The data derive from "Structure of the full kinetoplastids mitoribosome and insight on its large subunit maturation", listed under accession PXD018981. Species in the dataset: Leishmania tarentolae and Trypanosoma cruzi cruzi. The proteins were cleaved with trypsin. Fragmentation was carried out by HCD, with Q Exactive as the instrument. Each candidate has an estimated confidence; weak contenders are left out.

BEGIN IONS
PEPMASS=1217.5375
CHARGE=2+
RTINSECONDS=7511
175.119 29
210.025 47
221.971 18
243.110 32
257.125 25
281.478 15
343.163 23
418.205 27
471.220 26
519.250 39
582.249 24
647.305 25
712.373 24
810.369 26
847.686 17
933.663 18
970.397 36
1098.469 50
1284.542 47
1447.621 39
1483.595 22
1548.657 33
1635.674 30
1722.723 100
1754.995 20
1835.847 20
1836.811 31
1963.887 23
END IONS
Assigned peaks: 175.12 y1 +R; 418.21 y3 +NE; 519.25 y4 +T; 647.31 y5 +Q; 810.37 y6 +Y; 970.40 y7 +C[+57.0215]; 1098.47 y8 +Q; 1284.54 y9 +W; 1447.62 y10 +Y; 1548.66 y11 +T; 1635.67 y12 +S; 1722.72 y13 +S; 1963.89 y15 +QL; 343.16 b3 +DLN; 471.22 b4 +Q; 712.37 b6 +QL; 582.25 b5-NH3; 243.11 internal-NQ; 257.13 internal-QQ
ID: DLNQQLSSTYWQC[+57.0215]YQTNER
ID confidence: secure, 99%
Modified residues: carbamidomethylation on C13
Error: -2.1 ppm
Protein's organism: Leishmania tarentolae
Measured neutral mass: 2433.060 Da